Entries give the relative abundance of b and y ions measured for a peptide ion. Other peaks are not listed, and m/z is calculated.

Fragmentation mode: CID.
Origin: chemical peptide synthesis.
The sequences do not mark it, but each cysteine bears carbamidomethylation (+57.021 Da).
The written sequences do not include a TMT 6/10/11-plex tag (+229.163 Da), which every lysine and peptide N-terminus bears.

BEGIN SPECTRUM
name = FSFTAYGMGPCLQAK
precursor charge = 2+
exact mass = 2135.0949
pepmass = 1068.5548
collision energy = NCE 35
n;Ion m/z;I;Ion
1;376.276;18;y1
2;377.239;16;b1
3;447.313;20;y2
4;464.271;16;b2
5;575.371;15;y3
6;611.339;20;b3
7;688.456;10;y4
8;712.387;37;b4
9;783.424;58;b5
10;836.923;1;y13++
11;848.486;5;y5
12;945.539;43;y6
13;946.487;81;b6
14;1002.560;84;y7
15;1003.509;100;b7
16;1133.601;21;y8
17;1134.549;54;b8
18;1190.622;76;y9
19;1191.571;90;b9
20;1353.686;37;y10
21;1424.723;21;y11
22;1448.654;5;b11
23;1525.770;15;y12
24;1561.738;5;b12
25;1672.839;6;y13
26;1689.797;7;b13
27;1759.871;8;y14
28;1760.834;18;b14
END SPECTRUM

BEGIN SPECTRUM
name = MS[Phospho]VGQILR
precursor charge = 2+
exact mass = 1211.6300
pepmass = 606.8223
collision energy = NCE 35
n;Ion m/z;I;Ion
1;175.119;8;y1
2;288.203;12;y2
3;293.687;2;y5++
4;343.221;18;y6++
5;361.211;19;b1
6;401.287;16;y3
7;426.721;2;y7++
8;528.209;25;b2
9;529.346;54;y4
10;586.367;69;y5
11;627.277;6;b3
12;684.299;11;b4
13;685.436;100;y6
14;812.357;17;b5
15;852.434;11;y7
16;925.442;18;b6
17;1038.526;20;b7
END SPECTRUM

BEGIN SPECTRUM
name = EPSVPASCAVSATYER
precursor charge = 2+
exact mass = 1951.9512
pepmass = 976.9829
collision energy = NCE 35
n;Ion m/z;I;Ion
1;359.213;34;b1
2;456.266;3;b2
3;467.225;1;y3
4;543.298;16;b3
5;568.273;2;y4
6;639.310;2;y5
7;642.366;32;b4
8;656.304;5;y12++
9;705.838;2;y13++
10;726.342;10;y6
11;739.419;1;b5
12;797.880;9;y15++
13;810.456;4;b6
14;825.410;4;y7
15;896.447;5;y8
16;897.488;4;b7
17;1056.478;5;y9
18;1057.519;4;b8
19;1128.556;4;b9
20;1143.510;7;y10
21;1214.547;3;y11
22;1227.624;7;b10
23;1311.600;100;y12
24;1314.656;2;b11
25;1385.693;2;b12
26;1410.668;5;y13
27;1486.741;2;b13
28;1497.700;3;y14
29;1594.753;83;y15
30;1778.847;9;b15
END SPECTRUM

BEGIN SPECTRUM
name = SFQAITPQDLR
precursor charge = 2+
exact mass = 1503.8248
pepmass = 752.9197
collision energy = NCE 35
n;Ion m/z;I;Ion
1;288.203;95;y2
2;317.202;8;b1
3;403.230;1;y3
4;464.271;10;b2
5;592.329;23;b3
6;594.822;2;y10++
7;628.341;22;y5
8;663.366;34;b4
9;729.389;20;y6
10;776.450;41;b5
11;842.473;13;y7
12;877.498;55;b6
13;913.510;16;y8
14;1041.569;8;y9
15;1102.609;3;b8
16;1188.637;10;y10
17;1217.636;100;b9
18;1330.720;6;b10
END SPECTRUM

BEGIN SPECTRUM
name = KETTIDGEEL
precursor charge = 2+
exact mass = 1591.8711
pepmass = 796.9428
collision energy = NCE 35
n;Ion m/z;I;Ion
1;516.329;11;b5++
2;562.235;3;y5
3;573.842;100;b6++
4;587.428;3;b1
5;602.353;5;b7++
6;666.874;15;b8++
7;675.320;2;y6
8;716.471;4;b2
9;731.396;34;b9++
10;817.518;1;b3
11;918.566;4;b4
12;1031.650;10;b5
13;1146.677;1;b6
END SPECTRUM

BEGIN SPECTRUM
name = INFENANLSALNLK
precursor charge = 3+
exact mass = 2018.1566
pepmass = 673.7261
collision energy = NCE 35
n;Ion m/z;I;Ion
1;343.254;3;b1
2;358.747;1;y4++
3;376.276;77;y1
4;437.782;1;y6++
5;457.297;3;b2
6;489.360;34;y2
7;494.324;3;y7++
8;551.345;4;y8++
9;586.864;8;y9++
10;603.403;59;y3
11;604.366;19;b3
12;643.885;100;y10++
13;716.487;26;y4
14;733.408;7;b4
15;781.941;11;y12++
16;787.524;12;y5
17;838.962;5;y13++
18;847.451;4;b5
19;874.556;15;y6
20;918.488;5;b6
21;987.640;3;y7
22;1032.531;9;b7
23;1145.615;8;b8
24;1232.647;3;b9
25;1303.684;3;b10
END SPECTRUM

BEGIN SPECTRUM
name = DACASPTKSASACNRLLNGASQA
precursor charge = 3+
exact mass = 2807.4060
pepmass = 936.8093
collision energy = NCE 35
n;Ion m/z;I;Ion
1;345.197;38;b1
2;416.234;15;b2
3;576.265;23;b3
4;602.299;8;y11++
5;645.350;46;b8++
6;647.302;31;b4
7;660.331;8;y7
8;688.866;46;b9++
9;716.852;15;y14++
10;724.384;46;b10++
11;734.334;54;b5
12;760.368;23;y15++
13;767.900;69;b11++
14;773.415;23;y8
15;803.419;31;b12++
16;831.387;15;b6
17;883.434;100;b13++
18;940.456;8;b14++
19;989.521;8;y17++
20;1018.506;23;b15++
21;1038.047;69;y18++
22;1043.559;15;y10
23;1075.048;15;b16++
24;1081.563;54;y19++
25;1117.081;15;y20++
26;1131.590;46;b17++
27;1188.612;23;b18++
28;1197.097;38;y21++
29;1203.590;31;y11
30;1217.123;15;b19++
31;1232.615;85;y22++
32;1252.641;46;b20++
33;1274.627;15;y12
34;1289.692;31;b8
35;1296.157;23;b21++
36;1361.659;23;y13
37;1432.696;15;y14
38;1519.728;15;y15
END SPECTRUM

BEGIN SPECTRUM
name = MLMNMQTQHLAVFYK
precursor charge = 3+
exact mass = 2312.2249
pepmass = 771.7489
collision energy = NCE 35
n;Ion m/z;I;Ion
1;343.707;1;y3++
2;361.211;2;b1
3;376.276;14;y1
4;474.295;3;b2
5;539.339;30;y2
6;553.832;7;y7++
7;605.335;4;b3
8;617.861;1;y8++
9;668.385;4;y9++
10;672.825;66;b9++
11;686.407;53;y3
12;719.378;11;b4
13;729.367;100;b10++
14;732.414;2;y10++
15;764.885;6;b11++
16;785.476;35;y4
17;814.420;62;b12++
18;850.419;6;b5
19;854.956;1;y12++
20;856.513;68;y5
21;887.954;22;b13++
22;920.476;1;y13++
23;969.597;34;y6
24;977.018;5;y14++
25;978.477;11;b6
26;1079.525;14;b7
27;1106.656;7;y7
28;1207.583;24;b8
END SPECTRUM

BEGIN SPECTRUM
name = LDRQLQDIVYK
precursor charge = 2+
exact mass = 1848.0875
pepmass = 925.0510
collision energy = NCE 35
n;Ion m/z;I;Ion
1;343.254;2;b1
2;376.276;19;y1
3;458.281;11;b2
4;539.339;35;y2
5;549.809;11;b7++
6;606.351;3;b8++
7;614.382;6;b3
8;638.407;19;y3
9;655.885;9;b9++
10;696.414;75;y9++
11;737.417;4;b10++
12;742.441;3;b4
13;751.492;98;y4
14;753.927;4;y10++
15;855.525;3;b5
16;866.518;12;y5
17;983.584;8;b6
18;994.577;5;y6
19;1098.610;100;b7
20;1107.661;6;y7
21;1211.695;12;b8
22;1235.720;7;y8
23;1310.763;19;b9
24;1391.821;8;y9
25;1473.826;15;b10
26;1506.848;1;y10
END SPECTRUM

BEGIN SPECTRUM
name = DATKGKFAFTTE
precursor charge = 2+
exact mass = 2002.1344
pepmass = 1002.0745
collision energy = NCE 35
n;Ion m/z;I;Ion
1;345.197;5;b1
2;416.234;2;b2
3;517.282;1;b3
4;568.261;2;y5
5;644.913;10;b6++
6;718.447;16;b7++
7;743.937;3;y9++
8;753.966;39;b8++
9;794.461;3;y10++
10;827.500;33;b9++
11;829.980;100;y11++
12;874.540;7;b4
13;878.024;18;b10++
14;928.548;18;b11++
15;931.561;3;b5
16;1072.588;3;y7
17;1129.609;11;y8
18;1288.819;3;b6
19;1435.888;1;b7
20;1486.867;3;y9
21;1506.925;1;b8
22;1587.915;2;y10
23;1658.952;6;y11
END SPECTRUM